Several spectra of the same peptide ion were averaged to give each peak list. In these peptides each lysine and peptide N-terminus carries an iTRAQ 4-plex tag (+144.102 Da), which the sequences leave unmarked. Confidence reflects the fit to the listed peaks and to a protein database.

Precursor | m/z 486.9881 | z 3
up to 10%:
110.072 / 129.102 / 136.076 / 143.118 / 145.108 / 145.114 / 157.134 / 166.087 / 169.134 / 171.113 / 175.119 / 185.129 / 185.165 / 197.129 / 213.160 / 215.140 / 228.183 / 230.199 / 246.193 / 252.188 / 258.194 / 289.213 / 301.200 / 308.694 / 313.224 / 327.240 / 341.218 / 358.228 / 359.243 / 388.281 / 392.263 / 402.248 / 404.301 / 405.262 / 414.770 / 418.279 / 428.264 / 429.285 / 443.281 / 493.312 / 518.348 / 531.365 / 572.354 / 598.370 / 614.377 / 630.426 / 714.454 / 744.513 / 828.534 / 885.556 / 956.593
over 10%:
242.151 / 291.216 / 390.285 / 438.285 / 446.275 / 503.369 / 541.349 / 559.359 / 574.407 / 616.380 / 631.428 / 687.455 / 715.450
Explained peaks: [(143.12, "internal-LG-CO"), (145.11, "cleaved tag"), (157.13, "internal-AL-CO"), (171.11, "internal-LG"), (185.13, "internal-AL"), (185.17, "internal-VI-CO"), (213.16, "internal-VI"), (230.20, "a1"), (242.15, "internal-IGA"), (252.19, "y3^2"), (258.19, "b1"), (291.22, "y1"), (341.22, "internal-VIGA"), (359.24, "b2"), (390.29, "y2"), (418.28, "a3"), (428.26, "b3-H2O"), (446.28, "b3"), (503.37, "y3"), (531.37, "a4"), (541.35, "b4-H2O"), (559.36, "b4"), (574.41, "y4"), (598.37, "b5-H2O"), (616.38, "b5"), (631.43, "y5"), (687.46, "a6"), (715.45, "b6"), (744.51, "y6"), (828.53, "b7"), (885.56, "b8"), (956.59, "b9")]
Interpretation: LTSLGVIGALVK
Est. probability: 99%
Chemical formula: C62[13C]6H123N15[15N]2O17 | Explained intensity: 85%

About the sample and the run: Taxon: Plasmodium falciparum. Fragmented by HCD.